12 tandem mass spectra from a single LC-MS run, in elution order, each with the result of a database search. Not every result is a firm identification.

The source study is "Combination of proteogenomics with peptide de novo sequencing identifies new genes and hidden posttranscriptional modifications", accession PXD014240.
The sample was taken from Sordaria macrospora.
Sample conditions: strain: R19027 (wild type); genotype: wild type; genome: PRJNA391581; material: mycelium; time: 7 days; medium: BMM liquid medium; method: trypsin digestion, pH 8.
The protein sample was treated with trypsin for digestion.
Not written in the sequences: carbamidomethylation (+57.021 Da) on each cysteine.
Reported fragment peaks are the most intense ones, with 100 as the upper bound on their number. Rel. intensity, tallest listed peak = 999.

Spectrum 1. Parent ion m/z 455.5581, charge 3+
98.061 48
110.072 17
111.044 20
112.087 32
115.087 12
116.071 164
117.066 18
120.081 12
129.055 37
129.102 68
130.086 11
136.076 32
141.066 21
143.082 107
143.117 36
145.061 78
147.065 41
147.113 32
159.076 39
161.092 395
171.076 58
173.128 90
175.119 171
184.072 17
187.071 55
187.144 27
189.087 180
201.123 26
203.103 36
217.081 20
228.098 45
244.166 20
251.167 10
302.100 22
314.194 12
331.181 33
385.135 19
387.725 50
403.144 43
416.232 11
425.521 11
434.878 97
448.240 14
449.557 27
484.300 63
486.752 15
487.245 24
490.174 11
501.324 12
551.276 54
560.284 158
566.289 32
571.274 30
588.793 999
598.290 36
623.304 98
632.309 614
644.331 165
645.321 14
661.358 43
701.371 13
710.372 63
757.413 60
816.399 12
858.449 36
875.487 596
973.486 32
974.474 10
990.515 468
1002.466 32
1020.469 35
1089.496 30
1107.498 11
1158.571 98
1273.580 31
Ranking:
  TSGEDTICGLRR, probability 0.99
Protein: ATP-dependent RNA helicase DBP8 (SMACR_02182, A0A8S8ZFM2) | Measured neutral mass: 1363.652 Da
Identified fragments: 112.087 = R-NH3 immonium, 117.066 = int. SG-CO, 145.061 = int. SG, 159.076 = int. GE-CO, 161.092 = a2, 171.076 = b2-H2O, 175.119 = y1, 187.071 = int. GE, 189.087 = b2, 217.081 = int. DT, 228.098 = b3-H2O, 251.167 = y4^2, 302.100 = int. GED, 314.194 = y2-NH3, 331.181 = y5^2, 387.725 = y6^2, 403.144 = int. GEDT, 449.557 = precursor-H2O^3, 484.300 = y4-NH3, 486.752 = y8-H2O^2, 487.245 = y8-NH3^2, 490.174 = b5, 501.324 = y4, 551.276 = y9-H2O^2, 560.284 = y9^2, 588.793 = y10^2, 623.304 = y11-H2O^2, 632.309 = y11^2, 644.331 = y5-NH3, 661.358 = y5, 757.413 = y6-NH3, 875.487 = y7, 973.486 = y8-NH3, 990.515 = y8, 1158.571 = y10-H2O

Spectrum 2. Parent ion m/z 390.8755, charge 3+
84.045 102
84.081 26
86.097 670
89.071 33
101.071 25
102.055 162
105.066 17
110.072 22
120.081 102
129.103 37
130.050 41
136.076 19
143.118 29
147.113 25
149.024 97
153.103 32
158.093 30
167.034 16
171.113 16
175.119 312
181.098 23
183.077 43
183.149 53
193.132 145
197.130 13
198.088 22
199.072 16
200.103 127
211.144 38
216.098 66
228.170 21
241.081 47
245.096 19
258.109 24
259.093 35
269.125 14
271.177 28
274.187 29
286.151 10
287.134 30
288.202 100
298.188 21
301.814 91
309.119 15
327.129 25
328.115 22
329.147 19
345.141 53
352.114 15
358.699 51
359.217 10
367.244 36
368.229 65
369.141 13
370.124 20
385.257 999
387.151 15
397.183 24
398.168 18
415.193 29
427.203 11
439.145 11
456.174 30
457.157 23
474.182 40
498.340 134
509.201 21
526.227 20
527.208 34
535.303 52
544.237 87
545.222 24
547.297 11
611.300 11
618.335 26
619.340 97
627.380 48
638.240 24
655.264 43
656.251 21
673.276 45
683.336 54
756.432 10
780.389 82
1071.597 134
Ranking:
  AQSQEEIPLR, probability 0.99
Protein: Protein SDS23 (SMACR_03525, A0A8S9A3Z6) | Measured neutral mass: 1169.605 Da
Identified fragments: 84.045 = E-H2O immonium, 86.097 = L/I immonium, 101.071 = Q immonium, 102.055 = E immonium, 158.093 = y1-NH3, 175.119 = y1, 183.077 = b2-NH3, 183.149 = int. IP-CO, 193.132 = y3^2, 198.088 = int. QS-H2O, 200.103 = b2, 211.144 = int. IP, 216.098 = int. QS, 241.081 = int. EE-H2O, 258.109 = int. QE, 259.093 = int. EE, 269.125 = b3-H2O, 271.177 = y2-NH3, 287.134 = b3, 288.202 = y2, 327.129 = int. SQE-H2O, 345.141 = int. SQE, 367.244 = y3-H2O, 368.229 = y3-NH3, 369.141 = int. QEE-H2O, 385.257 = y3, 387.151 = int. QEE, 397.183 = b4-H2O, 398.168 = b4-NH3, 415.193 = b4, 474.182 = int. SQEE, 498.340 = y4, 526.227 = b5-H2O, 527.208 = b5-NH3, 544.237 = b5, 627.380 = y5, 655.264 = b6-H2O, 656.251 = b6-NH3, 673.276 = b6, 756.432 = y6

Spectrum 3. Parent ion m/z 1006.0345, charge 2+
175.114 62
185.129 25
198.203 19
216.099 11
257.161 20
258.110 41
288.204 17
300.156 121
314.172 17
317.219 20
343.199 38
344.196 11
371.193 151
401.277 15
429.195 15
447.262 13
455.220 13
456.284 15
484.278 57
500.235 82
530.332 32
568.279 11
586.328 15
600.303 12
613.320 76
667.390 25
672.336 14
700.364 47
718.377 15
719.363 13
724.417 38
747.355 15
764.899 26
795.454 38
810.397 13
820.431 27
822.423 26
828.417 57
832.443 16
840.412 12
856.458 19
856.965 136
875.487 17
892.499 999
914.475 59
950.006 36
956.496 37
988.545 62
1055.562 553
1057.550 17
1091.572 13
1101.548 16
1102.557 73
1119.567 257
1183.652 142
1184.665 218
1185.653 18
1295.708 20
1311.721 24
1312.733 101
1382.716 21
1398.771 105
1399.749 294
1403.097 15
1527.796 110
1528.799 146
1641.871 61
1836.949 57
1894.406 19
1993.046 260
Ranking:
  IADALESQKYPAGHEIIR, probability 0.99
Protein: cAMP-dependent protein kinase regulatory subunit (SMACR_03233, A0A8S9A2G6) | Measured neutral mass: 2010.054 Da
Identified fragments: 185.129 = b2, 216.099 = int. SQ, 257.161 = int. QK, 258.110 = int. ADA, 288.204 = y2, 300.156 = b3, 314.172 = int. ALE, 343.199 = a4, 344.196 = int. SQK, 371.193 = b4, 456.284 = a5, 484.278 = b5, 530.332 = y4, 600.303 = b11-NH3^2, 613.320 = b6, 667.390 = y5, 700.364 = b7, 724.417 = y6, 795.454 = y7, 810.397 = b8-H2O, 828.417 = b8, 856.458 = y15^2, 875.487 = y8-NH3, 892.499 = y8, 956.496 = b9, 1055.562 = y9, 1091.572 = a10, 1101.548 = b10-H2O, 1102.557 = b10-NH3, 1119.567 = b10, 1183.652 = y10, 1311.721 = y11, 1398.771 = y12, 1527.796 = y13, 1528.799 = y13 iso1, 1836.949 = b17

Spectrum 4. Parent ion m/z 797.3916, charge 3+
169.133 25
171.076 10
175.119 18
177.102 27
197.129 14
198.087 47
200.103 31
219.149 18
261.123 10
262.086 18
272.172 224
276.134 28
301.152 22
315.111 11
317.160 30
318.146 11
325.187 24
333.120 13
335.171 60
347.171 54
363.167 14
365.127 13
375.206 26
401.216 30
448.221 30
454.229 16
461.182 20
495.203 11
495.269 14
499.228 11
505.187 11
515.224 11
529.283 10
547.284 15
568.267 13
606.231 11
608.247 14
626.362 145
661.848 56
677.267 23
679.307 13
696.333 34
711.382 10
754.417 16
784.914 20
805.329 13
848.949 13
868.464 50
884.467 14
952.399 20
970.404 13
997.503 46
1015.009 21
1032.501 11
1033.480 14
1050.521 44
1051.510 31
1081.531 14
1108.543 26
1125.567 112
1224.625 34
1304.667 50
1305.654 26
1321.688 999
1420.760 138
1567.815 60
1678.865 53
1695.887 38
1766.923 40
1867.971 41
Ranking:
  GTGFCTAQFVPVQENQPKEPR, probability 0.99
Protein: Serine/threonine-protein phosphatase 4 regulatory subunit 3-like central domain-containing protein (SMACR_00966, A0A8S8ZWP2) | Measured neutral mass: 2389.153 Da
Identified fragments: 169.133 = int. VP-CO, 175.119 = y1, 197.129 = int. VP, 198.087 = b3-H2O, 200.103 = int. AQ, 262.086 = int. CT, 272.172 = y2, 276.134 = int. QF, 301.152 = int. TAQ, 315.111 = int. CTA-H2O, 325.187 = int. PVQ, 333.120 = int. CTA, 335.171 = a4, 347.171 = int. AQF, 363.167 = b4, 365.127 = int. GFC, 375.206 = int. QFV, 401.216 = y3, 448.221 = int. TAQF, 454.229 = int. PVQE, 461.182 = int. CTAQ, 505.187 = b5-H2O, 606.231 = b6-H2O, 626.362 = y5, 677.267 = b7-H2O, 696.333 = int. PVQENQ, 754.417 = y6, 805.329 = b8-H2O, 868.464 = y7, 952.399 = b9-H2O, 970.404 = b9, 997.503 = y8, 1125.567 = y9, 1224.625 = y10, 1304.667 = y11-NH3, 1321.688 = y11, 1420.760 = y12, 1567.815 = y13, 1678.865 = y14-NH3, 1695.887 = y14, 1766.923 = y15, 1867.971 = y16

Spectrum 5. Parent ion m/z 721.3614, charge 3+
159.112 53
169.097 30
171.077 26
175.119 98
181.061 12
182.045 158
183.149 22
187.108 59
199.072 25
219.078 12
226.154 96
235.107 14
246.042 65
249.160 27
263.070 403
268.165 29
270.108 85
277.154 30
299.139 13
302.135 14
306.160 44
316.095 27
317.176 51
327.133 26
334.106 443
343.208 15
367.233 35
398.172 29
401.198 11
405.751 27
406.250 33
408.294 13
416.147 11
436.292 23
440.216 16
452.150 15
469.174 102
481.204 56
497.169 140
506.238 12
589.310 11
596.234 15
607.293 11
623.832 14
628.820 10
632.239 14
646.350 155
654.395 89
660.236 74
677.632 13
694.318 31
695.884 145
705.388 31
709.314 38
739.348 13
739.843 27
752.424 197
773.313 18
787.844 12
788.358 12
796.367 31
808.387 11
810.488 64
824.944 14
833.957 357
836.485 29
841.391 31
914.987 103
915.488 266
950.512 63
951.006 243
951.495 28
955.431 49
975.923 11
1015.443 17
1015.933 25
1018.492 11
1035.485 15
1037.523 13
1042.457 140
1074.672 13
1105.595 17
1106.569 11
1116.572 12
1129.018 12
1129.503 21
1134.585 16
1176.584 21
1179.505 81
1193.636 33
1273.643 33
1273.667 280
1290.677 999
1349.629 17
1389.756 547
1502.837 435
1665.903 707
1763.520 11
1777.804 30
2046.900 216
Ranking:
  DM[+15.9949]AYYIVPPNGDRPLTPAR, probability 0.99
Protein: P-loop containing nucleoside triphosphate hydrolase protein (SMACR_08099, A0A8S8ZKT5) | Measured neutral mass: 2161.062 Da
Identified fragments: 169.097 = int. PA, 175.119 = y1, 199.072 = b2-CH4SO, 219.078 = int. M[+15.9949]A, 235.107 = int. AY, 249.160 = int. YI-CO, 263.070 = b2, 270.108 = b3-CH4SO, 277.154 = int. YI, 299.139 = int. YY-CO, 316.095 = b3-H2O, 327.133 = int. YY, 334.106 = b3, 343.208 = y3, 398.172 = int. AYY, 405.751 = y7^2, 440.216 = int. YYI, 469.174 = a4, 481.204 = int. PPNGD, 497.169 = b4, 596.234 = b5-CH4SO, 632.239 = a5, 654.395 = y6, 660.236 = b5, 709.314 = b6-CH4SO, 773.313 = b6, 808.387 = b7-CH4SO, 810.488 = y7, 824.944 = y15-NH3^2, 914.987 = y16^2, 950.512 = y17^2, 1193.636 = y11, 1273.667 = y12-NH3, 1389.756 = y13, 1502.837 = y14, 1665.903 = y15

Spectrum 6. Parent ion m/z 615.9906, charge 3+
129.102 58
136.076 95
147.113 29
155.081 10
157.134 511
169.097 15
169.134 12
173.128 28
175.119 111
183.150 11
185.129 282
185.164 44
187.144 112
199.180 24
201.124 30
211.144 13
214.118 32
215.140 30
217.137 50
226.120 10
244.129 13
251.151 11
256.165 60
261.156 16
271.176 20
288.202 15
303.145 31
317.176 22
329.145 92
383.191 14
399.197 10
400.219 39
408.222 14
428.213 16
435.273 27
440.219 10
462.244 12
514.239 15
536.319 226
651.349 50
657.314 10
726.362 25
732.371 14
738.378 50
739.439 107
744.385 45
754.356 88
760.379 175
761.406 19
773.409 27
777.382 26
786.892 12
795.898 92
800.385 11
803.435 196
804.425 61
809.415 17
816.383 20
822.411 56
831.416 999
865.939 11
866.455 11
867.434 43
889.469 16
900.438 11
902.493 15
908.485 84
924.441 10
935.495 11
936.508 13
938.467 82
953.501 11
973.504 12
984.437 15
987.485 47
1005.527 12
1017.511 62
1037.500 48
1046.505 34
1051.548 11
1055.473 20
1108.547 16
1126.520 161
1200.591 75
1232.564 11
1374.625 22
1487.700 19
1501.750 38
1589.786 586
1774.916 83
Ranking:
  ALAAYRYELGSDTFIR, probability 0.99
Protein: PCI domain-containing protein (SMACR_02340, A0A8S8ZYV4) | Measured neutral mass: 1844.950 Da
Identified fragments: 136.076 = Y immonium, 157.134 = a2, 175.119 = y1, 185.129 = b2, 256.165 = b3, 271.176 = y2-NH3, 288.202 = y2, 317.176 = y5-H2O^2, 435.273 = y3, 462.244 = int. AAYR, 536.319 = y4, 651.349 = y5, 738.378 = y6, 760.379 = y12^2, 777.382 = y7-H2O, 786.892 = y13-H2O^2, 795.898 = y13^2, 822.411 = y14-H2O^2, 831.416 = y14^2, 908.485 = y8, 938.467 = b8, 1051.548 = b9, 1200.591 = y10, 1501.750 = y12-H2O, 1774.916 = y15
Another precursor seems to contribute: GGVDVPALEM[+15.9949]VK/2 at m/z 615.82, with 147.113 = y1, 214.118 = b3, 329.145 = b4, 428.213 = b5, 803.435 = y7

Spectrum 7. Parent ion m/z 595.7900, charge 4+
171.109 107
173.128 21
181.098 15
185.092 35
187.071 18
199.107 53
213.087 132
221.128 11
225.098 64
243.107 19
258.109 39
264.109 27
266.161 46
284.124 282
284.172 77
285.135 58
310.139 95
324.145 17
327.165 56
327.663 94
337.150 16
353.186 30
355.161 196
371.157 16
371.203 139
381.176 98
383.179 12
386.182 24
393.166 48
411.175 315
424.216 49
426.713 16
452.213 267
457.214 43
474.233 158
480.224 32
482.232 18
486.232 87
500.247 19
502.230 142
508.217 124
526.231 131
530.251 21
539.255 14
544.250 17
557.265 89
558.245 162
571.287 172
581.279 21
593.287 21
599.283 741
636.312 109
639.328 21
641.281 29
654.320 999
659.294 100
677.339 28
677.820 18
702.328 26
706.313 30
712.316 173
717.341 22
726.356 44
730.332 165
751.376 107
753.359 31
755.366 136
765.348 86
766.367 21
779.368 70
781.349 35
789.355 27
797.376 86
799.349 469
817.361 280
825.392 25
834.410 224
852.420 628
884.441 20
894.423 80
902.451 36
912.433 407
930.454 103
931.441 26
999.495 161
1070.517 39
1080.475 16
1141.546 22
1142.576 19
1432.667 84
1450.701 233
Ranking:
  SWHFTASLPPDAAFPTPADSHK, probability 0.99
Protein: Selenoprotein O (SMACR_02439, A0A8S8ZS85) | Measured neutral mass: 2379.131 Da
Identified fragments: 181.098 = int. PT-H2O, 185.092 = int. PD-CO, 187.071 = int. DA, 199.107 = int. PT, 213.087 = int. PD, 225.098 = int. SH, 258.109 = int. DAA, 266.161 = y2-H2O, 284.124 = int. PDA, 284.172 = y2, 285.135 = int. HF, 310.139 = int. PPD, 324.145 = int. WH, 327.663 = y6^2, 355.161 = int. PDAA, 371.157 = int. PADS, 371.203 = y3, 381.176 = int. PPDA, 383.179 = a3, 386.182 = int. HFT, 393.166 = b3-H2O, 411.175 = b3, 426.713 = y8^2, 452.213 = int. PPDAA, 486.232 = y4, 500.247 = y9^2, 502.230 = int. PDAAF, 508.217 = int. PADSH, 530.251 = a4, 539.255 = y5-H2O, 557.265 = y5, 558.245 = b4, 571.287 = y11^2, 599.283 = int. PPDAAF, 636.312 = y6-H2O, 641.281 = b5-H2O, 654.320 = y6, 659.294 = b5, 712.316 = b6-H2O, 717.341 = y14-NH3^2, 730.332 = b6, 755.366 = y7, 799.349 = b7-H2O, 817.361 = b7, 834.410 = y8-H2O, 852.420 = y8, 902.451 = a8, 912.433 = b17^2, 930.454 = b8, 999.495 = y9, 1070.517 = y10, 1141.546 = y11, 1432.667 = y14-H2O, 1450.701 = y14

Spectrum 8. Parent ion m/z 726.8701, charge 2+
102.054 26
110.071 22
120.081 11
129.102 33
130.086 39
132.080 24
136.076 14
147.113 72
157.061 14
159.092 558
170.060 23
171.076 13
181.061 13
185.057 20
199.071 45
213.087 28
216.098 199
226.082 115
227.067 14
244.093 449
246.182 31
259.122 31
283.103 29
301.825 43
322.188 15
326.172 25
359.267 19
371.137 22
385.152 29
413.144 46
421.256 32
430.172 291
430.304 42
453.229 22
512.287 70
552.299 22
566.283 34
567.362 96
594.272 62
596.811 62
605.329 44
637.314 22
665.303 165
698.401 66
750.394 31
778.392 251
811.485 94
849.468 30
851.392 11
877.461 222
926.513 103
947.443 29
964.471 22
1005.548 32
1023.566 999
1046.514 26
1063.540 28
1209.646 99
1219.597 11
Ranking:
  NEWPDLMHALVK, probability 0.99
Protein: Importin-95 (SMACR_05454, A0A8S8ZI08) | Measured neutral mass: 1451.726 Da
Identified fragments: 102.054 = E immonium, 110.071 = H immonium, 129.102 = y1-H2O, 130.086 = y1-NH3, 147.113 = y1, 159.092 = W immonium, 213.087 = int. PD, 216.098 = a2, 226.082 = b2-H2O, 227.067 = b2-NH3, 244.093 = b2, 246.182 = y2, 322.188 = int. HAL, 326.172 = int. PDL, 359.267 = y3, 413.144 = b3-NH3, 421.256 = int. HALV, 430.172 = b3, 430.304 = y4, 453.229 = int. LMHA, 512.287 = y9^2, 567.362 = y5, 594.272 = int. PDLMH, 596.811 = y10-NH3^2, 605.329 = y10^2, 698.401 = y6, 811.485 = y7, 926.513 = y8, 1005.548 = y9-H2O, 1023.566 = y9, 1209.646 = y10

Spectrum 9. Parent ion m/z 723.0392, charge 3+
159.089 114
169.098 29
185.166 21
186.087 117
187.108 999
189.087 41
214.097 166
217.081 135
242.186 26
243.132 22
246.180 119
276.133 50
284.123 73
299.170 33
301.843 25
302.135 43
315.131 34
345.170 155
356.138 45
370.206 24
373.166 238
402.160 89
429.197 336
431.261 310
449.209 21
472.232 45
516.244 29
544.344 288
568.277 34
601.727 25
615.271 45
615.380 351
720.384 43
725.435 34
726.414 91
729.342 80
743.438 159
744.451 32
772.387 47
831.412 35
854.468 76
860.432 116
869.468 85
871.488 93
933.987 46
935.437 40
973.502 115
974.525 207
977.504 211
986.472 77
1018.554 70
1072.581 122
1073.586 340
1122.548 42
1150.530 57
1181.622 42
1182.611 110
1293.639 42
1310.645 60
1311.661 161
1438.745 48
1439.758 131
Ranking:
  DVSEGQIKEYFQQAIGQVK, probability 0.99
Protein: RRM domain-containing protein (SMACR_02477, A0A8S8ZGJ9) | Measured neutral mass: 2166.096 Da
Identified fragments: 186.087 = int. GQ, 187.108 = a2, 189.087 = int. SE-CO, 217.081 = int. SE, 242.186 = int. IK, 246.180 = y2, 276.133 = int. FQ, 284.123 = b3-H2O, 299.170 = int. GQI, 302.135 = b3, 315.131 = int. EGQ, 370.206 = int. QAIG, 402.160 = int. SEGQ, 431.261 = y4, 544.344 = y5, 568.277 = int. KEYF, 615.380 = y6, 726.414 = y7-NH3, 729.342 = b7, 743.438 = y7, 854.468 = y8-NH3, 871.488 = y8, 986.472 = b9, 1018.554 = y9, 1181.622 = y10, 1293.639 = y11-NH3, 1438.745 = y12

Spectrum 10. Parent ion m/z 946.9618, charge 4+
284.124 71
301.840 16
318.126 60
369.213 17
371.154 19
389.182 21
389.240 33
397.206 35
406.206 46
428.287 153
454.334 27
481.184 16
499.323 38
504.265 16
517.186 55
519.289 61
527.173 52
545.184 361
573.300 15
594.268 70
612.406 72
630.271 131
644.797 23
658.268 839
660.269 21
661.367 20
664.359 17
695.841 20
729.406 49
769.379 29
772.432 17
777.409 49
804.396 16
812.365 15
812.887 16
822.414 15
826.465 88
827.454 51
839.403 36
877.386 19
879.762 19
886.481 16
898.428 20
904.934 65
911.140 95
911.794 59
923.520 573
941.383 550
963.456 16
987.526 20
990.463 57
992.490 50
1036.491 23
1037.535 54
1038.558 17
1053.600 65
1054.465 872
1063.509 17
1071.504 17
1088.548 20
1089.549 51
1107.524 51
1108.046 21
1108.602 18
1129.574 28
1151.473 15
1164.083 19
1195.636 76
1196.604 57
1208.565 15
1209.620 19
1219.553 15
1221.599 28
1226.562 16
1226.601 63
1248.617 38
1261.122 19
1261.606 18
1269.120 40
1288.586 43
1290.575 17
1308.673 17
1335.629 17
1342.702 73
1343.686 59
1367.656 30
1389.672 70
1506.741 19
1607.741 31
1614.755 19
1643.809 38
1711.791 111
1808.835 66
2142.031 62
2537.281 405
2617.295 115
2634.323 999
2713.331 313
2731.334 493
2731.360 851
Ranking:
  [+42.0106]-M[+15.9949]MSHIPGEIPPPNLAALAEDHYFSANPPPKDLEK, probability 0.60
  [+42.0106]-MM[+15.9949]SHIPGEIPPPNLAALAEDHYFSANPPPKDLEK, probability 0.30
The doubt is over which residue is modified.
Protein: Phosphopantothenate-cysteine ligase (SMACR_05243, A0A8S8ZTD0) | Measured neutral mass: 3783.818 Da
Identified fragments (top candidate): 284.124 = int. PGE, 389.240 = y3, 397.206 = int. IPGE, 406.206 = int. PPPN, 481.184 = b4-CH4SO, 504.265 = y4, 517.186 = a4, 519.289 = y9^2, 527.173 = b4-H2O, 545.184 = b4, 594.268 = b5-CH4SO, 630.271 = a5, 658.268 = b5, 729.406 = y6, 822.414 = b15^2, 826.465 = y7, 877.386 = b8-CH4SO, 911.140 = y25^3, 923.520 = y8, 941.383 = b8, 1054.465 = b9, 1063.509 = b20-NH3^2, 1108.602 = y10, 1195.636 = y11, 1269.120 = y23^2, 1308.673 = y24-H2O^2, 1342.702 = y12, 1506.741 = y28-H2O^2, 1643.809 = b15, 2142.031 = y19, 2537.281 = y23, 2617.295 = y24-NH3, 2634.323 = y24, 2713.331 = y25-H2O, 2731.360 = y25

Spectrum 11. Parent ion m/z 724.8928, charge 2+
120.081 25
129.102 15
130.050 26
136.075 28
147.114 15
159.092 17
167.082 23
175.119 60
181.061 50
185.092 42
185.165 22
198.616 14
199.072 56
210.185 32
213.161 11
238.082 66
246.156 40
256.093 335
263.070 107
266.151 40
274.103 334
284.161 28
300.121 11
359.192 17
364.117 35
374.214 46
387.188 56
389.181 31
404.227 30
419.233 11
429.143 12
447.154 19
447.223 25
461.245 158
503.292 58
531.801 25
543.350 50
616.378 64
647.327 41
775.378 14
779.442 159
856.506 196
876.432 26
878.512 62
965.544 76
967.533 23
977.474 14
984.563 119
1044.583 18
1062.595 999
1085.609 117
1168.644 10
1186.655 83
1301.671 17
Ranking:
  [+42.0106]-SSGLPSVYIVSAAR, probability 0.99
Protein: acetyl-CoA C-acetyltransferase (SMACR_05789, A0A8S8ZIR3) | Measured neutral mass: 1447.771 Da
Identified fragments: 130.050 = b1, 136.075 = Y immonium, 167.082 = int. PS-H2O, 175.119 = y1, 185.092 = int. PS, 185.165 = int. IV-CO, 199.072 = b2-H2O, 213.161 = int. IV, 246.156 = y2, 256.093 = b3-H2O, 266.151 = int. PSV-H2O, 274.103 = b3, 284.161 = int. PSV, 359.192 = a4, 387.188 = b4, 404.227 = y4, 447.223 = int. PSVY, 503.292 = y5, 531.801 = y10^2, 616.378 = y6, 779.442 = y7, 878.512 = y8, 965.544 = y9, 1044.583 = y10-H2O, 1062.595 = y10

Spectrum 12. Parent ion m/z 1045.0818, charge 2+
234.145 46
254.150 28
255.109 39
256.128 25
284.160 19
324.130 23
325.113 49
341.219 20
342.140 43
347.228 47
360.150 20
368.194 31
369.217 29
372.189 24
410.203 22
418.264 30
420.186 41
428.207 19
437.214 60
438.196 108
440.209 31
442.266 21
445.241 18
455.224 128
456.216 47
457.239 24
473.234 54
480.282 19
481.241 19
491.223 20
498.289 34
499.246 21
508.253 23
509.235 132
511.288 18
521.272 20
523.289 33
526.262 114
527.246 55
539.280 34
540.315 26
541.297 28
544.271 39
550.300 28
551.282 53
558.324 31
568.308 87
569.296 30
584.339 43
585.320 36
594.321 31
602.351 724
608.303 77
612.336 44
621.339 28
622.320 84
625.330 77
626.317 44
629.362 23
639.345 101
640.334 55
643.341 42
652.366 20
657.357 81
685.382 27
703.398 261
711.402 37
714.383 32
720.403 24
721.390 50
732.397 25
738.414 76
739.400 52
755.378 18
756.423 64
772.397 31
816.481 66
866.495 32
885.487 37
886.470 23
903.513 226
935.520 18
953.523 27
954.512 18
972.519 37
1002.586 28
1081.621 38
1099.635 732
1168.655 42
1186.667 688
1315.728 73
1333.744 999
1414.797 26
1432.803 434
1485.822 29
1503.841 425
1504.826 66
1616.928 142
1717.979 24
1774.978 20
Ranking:
  LSNGTLAVFSPVSLTPSALSK, probability 0.99
Protein: Beta-lactamase-like protein (SMACR_01340, A0A8S8ZW49) | Measured neutral mass: 2088.149 Da
Identified fragments: 234.145 = y2, 256.128 = int. PSA, 284.160 = int. SPV, 347.228 = y3, 360.150 = int. SNGT, 372.189 = b4, 418.264 = y4, 445.241 = a5, 455.224 = b5-H2O, 473.234 = b5, 498.289 = int. PVSLT, 568.308 = b6-H2O, 569.296 = b6-NH3, 584.339 = y6-H2O, 585.320 = y6-NH3, 602.351 = y6, 629.362 = a7, 639.345 = b7-H2O, 640.334 = b7-NH3, 657.357 = b7, 685.382 = y7-H2O, 703.398 = y7, 738.414 = b8-H2O, 739.400 = b8-NH3, 756.423 = b8, 816.481 = y8, 885.487 = b9-H2O, 886.470 = b9-NH3, 903.513 = y9, 972.519 = b10-H2O, 1002.586 = y10, 1081.621 = y11-H2O, 1099.635 = y11, 1315.728 = y13-H2O, 1333.744 = y13, 1414.797 = y14-H2O, 1432.803 = y14, 1485.822 = y15-H2O, 1503.841 = y15, 1616.928 = y16, 1717.979 = y17, 1774.978 = y18